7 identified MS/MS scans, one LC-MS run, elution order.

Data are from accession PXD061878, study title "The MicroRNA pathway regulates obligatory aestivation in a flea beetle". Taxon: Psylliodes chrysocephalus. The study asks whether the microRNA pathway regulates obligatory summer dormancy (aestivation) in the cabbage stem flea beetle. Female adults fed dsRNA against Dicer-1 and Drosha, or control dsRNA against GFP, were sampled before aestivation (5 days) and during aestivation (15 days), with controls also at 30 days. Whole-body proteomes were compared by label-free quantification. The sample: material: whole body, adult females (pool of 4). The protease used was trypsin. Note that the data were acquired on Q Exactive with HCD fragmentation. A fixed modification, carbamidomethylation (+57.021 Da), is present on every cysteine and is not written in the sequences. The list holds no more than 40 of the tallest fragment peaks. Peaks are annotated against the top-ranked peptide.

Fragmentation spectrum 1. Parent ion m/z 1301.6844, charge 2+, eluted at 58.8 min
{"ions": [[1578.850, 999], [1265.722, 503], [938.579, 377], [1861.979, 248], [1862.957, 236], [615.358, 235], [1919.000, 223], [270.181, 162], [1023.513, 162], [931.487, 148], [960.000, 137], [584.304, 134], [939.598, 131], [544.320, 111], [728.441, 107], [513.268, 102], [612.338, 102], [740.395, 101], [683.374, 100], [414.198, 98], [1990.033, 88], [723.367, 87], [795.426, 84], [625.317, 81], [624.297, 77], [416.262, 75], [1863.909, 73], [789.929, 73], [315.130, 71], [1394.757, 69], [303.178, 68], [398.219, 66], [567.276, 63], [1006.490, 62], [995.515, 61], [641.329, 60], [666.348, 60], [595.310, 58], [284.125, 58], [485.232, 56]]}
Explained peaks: 303.18 = y2+ +QR, 416.26 = y3+ +L, 544.32 = y4+ +Q, 615.36 = y5+ +A, 728.44 = y6+ +I, 938.58 = y8+ +PI, 1265.72 = y11+ +PTE, 1394.76 = y12+ +E, 1578.85 = y14+ +PS, 789.93 = y14++, 1861.98 = y17+ +PGE, 931.49 = y17++, 1919.00 = y18+ +G, 960.00 = y18++, 1990.03 = y19+ +A, 995.52 = y19++, 270.18 = b3+ +VVA, 612.34 = b6+ +VNE, 683.37 = b7+ +A, 740.40 = b8+ +G, 1023.51 = b11+ +PGE, 595.31 = b6-NH3+, 666.35 = b7-NH3+, 723.37 = b8-NH3+, 1006.49 = b11-NH3+, 284.13 = int(PGE), 315.13 = int(NEA), 414.20 = int(AVNE)
Assignment: VVAVNEAGPGEPSEPTEPIIAQLQR selected as M+1
Confidence: 0.99
Intensity explained: 80%
Neutral mass: 2601.354 Da (M+1 peak)

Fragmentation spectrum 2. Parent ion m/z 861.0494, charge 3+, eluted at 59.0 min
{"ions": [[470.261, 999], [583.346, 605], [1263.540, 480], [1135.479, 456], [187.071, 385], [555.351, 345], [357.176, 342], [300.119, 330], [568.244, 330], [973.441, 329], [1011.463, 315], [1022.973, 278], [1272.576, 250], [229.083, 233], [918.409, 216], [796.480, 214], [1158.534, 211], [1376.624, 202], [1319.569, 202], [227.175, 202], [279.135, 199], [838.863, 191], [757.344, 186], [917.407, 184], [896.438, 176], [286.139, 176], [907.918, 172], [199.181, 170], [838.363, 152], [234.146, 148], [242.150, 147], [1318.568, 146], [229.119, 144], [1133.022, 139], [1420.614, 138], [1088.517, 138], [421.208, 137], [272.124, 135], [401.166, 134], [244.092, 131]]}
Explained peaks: 1135.48 = y10+, 568.24 = y10++, 1263.54 = y12+ +GA, 1376.62 = y13+ +I, 757.34 = y14++ +H, 907.92 = y17++ +AVM, 973.44 = y18++ +M, 1022.97 = y19++ +V, 1133.02 = y21++ +GY, 187.07 = b2+ +GE, 918.41 = b9-H2O+, 242.15 = int(IGA)
Assignment: GEEGYVMAVMHIGAPCCGMNAAVR selected as M+1
Confidence: 0.90
Intensity explained: 33%
Neutral mass: 2580.126 Da (M+1 peak)

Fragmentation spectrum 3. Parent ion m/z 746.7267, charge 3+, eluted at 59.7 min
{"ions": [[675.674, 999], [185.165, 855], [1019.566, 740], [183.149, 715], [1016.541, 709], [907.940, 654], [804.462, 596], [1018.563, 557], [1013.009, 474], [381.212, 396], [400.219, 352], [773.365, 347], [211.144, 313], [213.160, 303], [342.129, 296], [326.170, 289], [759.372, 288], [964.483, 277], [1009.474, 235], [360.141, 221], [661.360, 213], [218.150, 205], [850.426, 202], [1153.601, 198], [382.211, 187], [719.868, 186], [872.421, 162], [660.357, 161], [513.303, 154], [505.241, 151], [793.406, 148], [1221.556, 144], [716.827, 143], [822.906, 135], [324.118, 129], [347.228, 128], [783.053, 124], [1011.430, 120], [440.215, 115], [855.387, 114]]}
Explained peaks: 218.15 = y2+ +AK, 381.21 = y3+ +Y, 804.46 = y7+, 1016.54 = y9+ +PD, 1153.60 = y10+ +H, 719.87 = y13++ +GEV, 793.41 = y14++ +F, 850.43 = y15++ +N, 907.94 = y16++ +D, 964.48 = y17++ +L, 1013.01 = y18++ +P, 675.67 = y18+++, 213.16 = b2+ +IV, 822.91 = b15++, 185.17 = a2+, 183.15 = int(PL-CO), 211.14 = int(PL), 326.17 = int(PLD), 440.22 = int(PLDN)
Assignment: IVPLDNFGEVHPDPNLVYAK selected as M+1
Confidence: 0.99
Intensity explained: 61%
Neutral mass: 2237.158 Da (M+1 peak)

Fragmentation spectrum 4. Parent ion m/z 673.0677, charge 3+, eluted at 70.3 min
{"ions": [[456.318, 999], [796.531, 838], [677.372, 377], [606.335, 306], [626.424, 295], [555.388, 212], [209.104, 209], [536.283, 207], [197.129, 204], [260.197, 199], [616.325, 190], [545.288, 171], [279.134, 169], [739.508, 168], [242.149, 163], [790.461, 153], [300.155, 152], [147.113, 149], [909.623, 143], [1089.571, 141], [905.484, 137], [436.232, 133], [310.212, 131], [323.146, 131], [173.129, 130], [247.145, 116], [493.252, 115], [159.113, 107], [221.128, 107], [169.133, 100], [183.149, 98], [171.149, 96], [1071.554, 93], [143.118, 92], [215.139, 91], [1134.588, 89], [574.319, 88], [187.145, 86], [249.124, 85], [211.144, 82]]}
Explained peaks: 147.11 = y1+ +K, 260.20 = y2+ +I, 456.32 = y4+ +PV, 555.39 = y5+ +V, 626.42 = y6+ +A, 739.51 = y7+ +L, 796.53 = y8+ +G, 209.10 = b2+ +AH, 323.15 = b3+ +N, 436.23 = b4+ +I, 493.25 = b5+ +G, 606.34 = b6+ +I, 677.37 = b7+ +A, 790.46 = b8+ +L, 905.48 = b9+ +D, 1089.57 = b11-H2O+, 545.29 = b11-H2O++, 169.13 = int(VP-CO), 187.15 = int(TI-CO), 197.13 = int(VP), 215.14 = int(TI), 242.15 = int(GIA), 300.16 = int(ALD), 310.21 = int(PVI)
Assignment: AHNIGIALDTTIGLAVPVIK selected as M+1
Confidence: 0.99
Intensity explained: 75%
Neutral mass: 2016.181 Da (M+1 peak)

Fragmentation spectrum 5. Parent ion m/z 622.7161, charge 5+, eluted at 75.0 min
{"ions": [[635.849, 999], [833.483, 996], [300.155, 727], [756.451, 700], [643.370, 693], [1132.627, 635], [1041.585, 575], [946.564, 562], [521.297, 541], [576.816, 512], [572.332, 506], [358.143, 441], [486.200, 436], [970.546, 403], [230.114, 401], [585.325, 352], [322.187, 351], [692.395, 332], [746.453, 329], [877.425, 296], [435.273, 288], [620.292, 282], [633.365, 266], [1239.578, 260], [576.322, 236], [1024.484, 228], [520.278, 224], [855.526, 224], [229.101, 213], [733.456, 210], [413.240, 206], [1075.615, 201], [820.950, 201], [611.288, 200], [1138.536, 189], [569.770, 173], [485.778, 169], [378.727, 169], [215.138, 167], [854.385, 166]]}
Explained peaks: 322.19 = y2+ +FR, 435.27 = y3+ +L, 572.33 = y4+ +H, 643.37 = y5+ +A, 756.45 = y6+ +L, 378.73 = y6++, 855.53 = y7+ +V, 970.55 = y8+ +D, 485.78 = y8++, 1041.59 = y9+ +A, 521.30 = y9++, 585.33 = y10++ +Q, 635.85 = y11++ +T, 692.40 = y12++ +I, 820.95 = y14++ +EQ, 877.43 = b7+, 1024.48 = b8+ +F, 1138.54 = b9+ +N, 569.77 = b9++, 1239.58 = b10+ +T, 620.29 = b10++, 576.32 = y10-H2O++, 576.82 = y10-NH3++, 611.29 = b10-H2O++, 854.39 = b14-NH3++, 215.14 = int(IT), 229.10 = int(PM), 230.11 = int(TQ), 358.14 = int(PME), 486.20 = int(PMEQ)
Assignment: LFQHSTYFNTPMEQITQADVLAHLFR selected as M+2
Confidence: 0.99
Intensity explained: 71%
Neutral mass: 3108.544 Da (M+2 peak)

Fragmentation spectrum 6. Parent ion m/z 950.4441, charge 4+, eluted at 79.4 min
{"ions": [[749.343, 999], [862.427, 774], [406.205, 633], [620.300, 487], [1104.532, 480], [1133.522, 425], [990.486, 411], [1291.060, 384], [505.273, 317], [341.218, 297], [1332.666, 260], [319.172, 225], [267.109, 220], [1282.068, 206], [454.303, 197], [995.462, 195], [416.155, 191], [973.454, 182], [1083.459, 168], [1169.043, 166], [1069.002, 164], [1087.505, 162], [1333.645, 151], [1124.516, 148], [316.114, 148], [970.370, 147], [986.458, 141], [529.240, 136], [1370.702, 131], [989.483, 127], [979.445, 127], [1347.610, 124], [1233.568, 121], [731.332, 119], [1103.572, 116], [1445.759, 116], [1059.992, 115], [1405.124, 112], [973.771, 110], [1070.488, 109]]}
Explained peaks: 319.17 = y3+ +SGR, 406.21 = y4+ +S, 505.27 = y5+ +V, 620.30 = y6+ +D, 749.34 = y7+ +E, 862.43 = y8+ +L, 990.49 = y9+ +Q, 1104.53 = y10+ +N, 267.11 = b2+ +EH, 970.37 = b9+, 1083.46 = b10+ +I, 995.46 = b18++, 1069.00 = b19++ +F, 1133.52 = b20++ +E, 1169.04 = b21++ +A, 1233.57 = b22++ +E, 1291.06 = b23++ +D, 1347.61 = b24++ +L, 979.45 = b26+++ +NQ, 973.45 = y9-NH3+, 1087.51 = y10-NH3+, 986.46 = b18-H2O++, 1059.99 = b19-H2O++, 1124.52 = b20-H2O++, 1282.07 = b23-H2O++, 316.11 = int(AED), 341.22 = int(ILN)
Assignment: EHSVDASEDILNQVLHDSFEAEDLNQLEDVSSGR selected as M+1
Confidence: 0.95
Intensity explained: 81%
Neutral mass: 3797.747 Da (M+1 peak)

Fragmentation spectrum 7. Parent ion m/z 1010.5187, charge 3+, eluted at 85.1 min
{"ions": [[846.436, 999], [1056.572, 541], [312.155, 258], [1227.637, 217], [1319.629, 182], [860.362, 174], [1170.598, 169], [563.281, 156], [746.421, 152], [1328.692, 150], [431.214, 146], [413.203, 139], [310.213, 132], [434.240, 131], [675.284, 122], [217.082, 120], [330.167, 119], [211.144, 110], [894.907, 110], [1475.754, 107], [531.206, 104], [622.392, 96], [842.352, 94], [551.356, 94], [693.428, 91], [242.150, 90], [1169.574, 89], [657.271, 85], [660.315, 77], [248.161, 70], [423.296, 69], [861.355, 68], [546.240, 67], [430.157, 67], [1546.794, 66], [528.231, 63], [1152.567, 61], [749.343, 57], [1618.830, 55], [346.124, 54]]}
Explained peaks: 248.16 = y2+ +TK, 434.24 = y3+ +W, 563.28 = y4+ +E, 846.44 = y7+ +PSV, 1056.57 = y9+ +PI, 1227.64 = y11+ +GN, 1328.69 = y12+ +T, 1475.75 = y13+ +F, 1546.79 = y14+ +A, 217.08 = b2+ +DT, 330.17 = b3+ +I, 431.21 = b4+ +T, 546.24 = b5+ +D, 675.28 = b6+ +E, 860.36 = b8+ +GQ, 1169.57 = b11+ +PLV, 312.16 = b3-H2O+, 413.20 = b4-H2O+, 528.23 = b5-H2O+, 657.27 = b6-H2O+, 842.35 = b8-H2O+, 211.14 = int(PL), 242.15 = int(IQ), 310.21 = int(PLV), 346.12 = int(TDE), 423.30 = int(PLVI), 430.16 = int(DEGQ), 551.36 = int(PLVIQ), 622.39 = int(PLVIQA)
Assignment: DTITDEGQPLVIQAAFTGNPIPSVEWTK selected as M+2
Confidence: 0.99
Intensity explained: 80%
Neutral mass: 3028.534 Da (M+2 peak)